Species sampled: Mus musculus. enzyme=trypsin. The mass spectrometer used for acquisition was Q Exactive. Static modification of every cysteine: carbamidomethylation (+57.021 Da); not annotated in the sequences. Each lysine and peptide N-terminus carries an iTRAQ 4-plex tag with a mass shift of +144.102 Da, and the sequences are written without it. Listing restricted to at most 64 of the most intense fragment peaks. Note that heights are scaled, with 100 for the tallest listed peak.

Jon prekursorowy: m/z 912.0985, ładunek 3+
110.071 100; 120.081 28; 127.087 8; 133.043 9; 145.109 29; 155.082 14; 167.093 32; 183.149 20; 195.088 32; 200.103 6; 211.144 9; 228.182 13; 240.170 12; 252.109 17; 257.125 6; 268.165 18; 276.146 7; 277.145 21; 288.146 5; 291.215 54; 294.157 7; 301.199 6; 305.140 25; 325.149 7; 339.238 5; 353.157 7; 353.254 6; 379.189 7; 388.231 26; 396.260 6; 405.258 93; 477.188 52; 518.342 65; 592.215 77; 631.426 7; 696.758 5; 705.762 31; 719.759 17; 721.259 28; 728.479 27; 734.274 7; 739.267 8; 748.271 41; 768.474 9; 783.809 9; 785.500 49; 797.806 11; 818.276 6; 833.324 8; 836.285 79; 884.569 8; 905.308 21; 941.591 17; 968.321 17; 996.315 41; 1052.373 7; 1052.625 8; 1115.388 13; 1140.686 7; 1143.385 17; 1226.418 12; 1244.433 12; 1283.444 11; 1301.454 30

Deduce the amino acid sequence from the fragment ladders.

Precursor m/z 912.0985 at 3+ works out to 2733.274 Da neutral mass.

y series, C-terminal end first, starting from the mass of water plus a proton (19.018):
y1 291.215: +272.197 = K(+144.10)
y2 405.258: +114.043 = N
y3 518.342: +113.084 = L/I
y4 631.426: +113.084 = L/I
y5 728.479: +97.053 = P
y6 785.500: +57.021 = G
y7 884.569: +99.069 = V
y8 941.591: +57.022 = G
y10 1140.686: +199.095 = tentatively A + Q, order unknown
Mass difference, last y ion to MH+: 1593.59 = an unread stretch

b series from the N-terminal end, starting value H+ (1.007):
b1 305.140: +304.133 = C(+57.02) with the terminal +144.10
b3 477.188: +172.048 = tentatively D + G, order unknown
b4 592.215: +115.027 = D
b5 721.259: +129.044 = E
b6 836.285: +115.026 = D
b7 996.315: +160.030 = C(+57.02)
b8 1143.385: +147.070 = F
b9 1244.433: +101.048 = T
b10 1301.454: +57.021 = G

Joining the ladders at b 1301.454 and y 1140.686: 293.15 = tentatively H + R, order unknown

Reading, N- to C-terminus: C[172.048]DEDCFTG[293.15][199.095]GVGPLLNK (unresolved stretches are given as masses). Each L may be isoleucine.

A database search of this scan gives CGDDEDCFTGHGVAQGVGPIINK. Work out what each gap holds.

The gap of 172.048 is GD, calculated 172.048.
The gap of 293.15 is HGV, calculated 293.149.
The gap of 199.095 is AQ, calculated 199.096.
Total: 2733.273 Da calculated, 2733.274 Da from the precursor.

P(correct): 0.99
Explained peaks:
- 291.215: y1
- 405.258: y2
- 518.342: y3
- 631.426: y4
- 728.479: y5
- 785.500: y6
- 884.569: y7
- 941.591: y8
- 1140.686: y10
- 305.140: b1
- 477.188: b3
- 592.215: b4
- 721.259: b5
- 836.285: b6
- 996.315: b7
- 1143.385: b8
- 1244.433: b9
- 1301.454: b10
- 719.759: b11^2
- 748.271: b12^2
- 797.806: b13^2
- 833.324: b14^2
- 388.231: y2-17
- 768.474: y6-17
- 1052.625: y9-17
- 818.276: b6-18
- 1226.418: b9-18
- 1283.444: b10-18
- 739.267: b12-18^2
- 277.145: a1
- 968.321: a7
- 1115.388: a8
- 127.087: int. GP-28
- 155.082: int. GP
- 167.093: int. GH-28
- 183.149: int. PI-28
- 195.088: int. GH
- 200.103: int. AQ
- 211.144: int. PI
- 252.109: int. GHG
- 257.125: int. AQG
- 268.165: int. GPI
- 294.157: int. HGV
- 353.157: int. TGHG
- 110.071: imm(H)
- 120.081: imm(F)
- 133.043: imm(C(cam))
- 145.109: tag ion